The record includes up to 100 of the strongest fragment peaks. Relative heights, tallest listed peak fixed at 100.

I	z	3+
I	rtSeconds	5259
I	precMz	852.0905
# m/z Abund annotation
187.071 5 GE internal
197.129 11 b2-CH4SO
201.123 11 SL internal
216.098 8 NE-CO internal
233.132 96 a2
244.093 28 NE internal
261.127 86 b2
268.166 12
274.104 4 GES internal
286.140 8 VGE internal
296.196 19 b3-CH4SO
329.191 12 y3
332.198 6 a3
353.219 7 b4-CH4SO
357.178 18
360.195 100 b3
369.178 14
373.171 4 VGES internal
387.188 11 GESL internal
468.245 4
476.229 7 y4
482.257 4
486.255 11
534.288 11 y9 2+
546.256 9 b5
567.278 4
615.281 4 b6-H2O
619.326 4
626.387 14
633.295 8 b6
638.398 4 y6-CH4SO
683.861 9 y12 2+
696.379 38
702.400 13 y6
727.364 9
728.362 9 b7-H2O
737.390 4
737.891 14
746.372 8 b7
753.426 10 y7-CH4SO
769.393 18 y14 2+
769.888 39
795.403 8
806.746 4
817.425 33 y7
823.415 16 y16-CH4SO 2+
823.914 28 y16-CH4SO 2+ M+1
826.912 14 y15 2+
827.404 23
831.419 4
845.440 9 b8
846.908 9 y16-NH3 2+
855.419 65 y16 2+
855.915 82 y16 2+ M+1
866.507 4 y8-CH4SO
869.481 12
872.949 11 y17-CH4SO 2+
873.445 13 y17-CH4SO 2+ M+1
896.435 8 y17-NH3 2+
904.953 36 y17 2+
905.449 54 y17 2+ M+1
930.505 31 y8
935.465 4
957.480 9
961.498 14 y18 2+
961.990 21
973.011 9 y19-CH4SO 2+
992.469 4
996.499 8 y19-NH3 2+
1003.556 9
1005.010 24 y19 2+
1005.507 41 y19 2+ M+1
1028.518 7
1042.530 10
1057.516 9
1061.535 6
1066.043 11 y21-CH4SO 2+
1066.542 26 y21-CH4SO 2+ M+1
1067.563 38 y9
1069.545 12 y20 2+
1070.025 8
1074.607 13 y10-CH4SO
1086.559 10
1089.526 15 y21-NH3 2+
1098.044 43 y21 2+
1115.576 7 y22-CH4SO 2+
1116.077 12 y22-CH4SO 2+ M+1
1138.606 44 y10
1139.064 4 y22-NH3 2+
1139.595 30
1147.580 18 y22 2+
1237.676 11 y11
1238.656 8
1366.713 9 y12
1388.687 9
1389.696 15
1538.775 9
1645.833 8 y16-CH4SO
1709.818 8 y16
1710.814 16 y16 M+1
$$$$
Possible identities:
  M(+15.99)LVGESLVGDGNEVAHIDLIM(+15.99)GPR	secure, 99%
Elemental formula: C108H180N30O37S2 | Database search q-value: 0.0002

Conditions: The biological source of the sample is Methylocystis hydrogenophila. Conditions of this sample: strain: SC2; material: cells. Protein digestion was performed with trypsin. These spectra were measured on Q Exactive.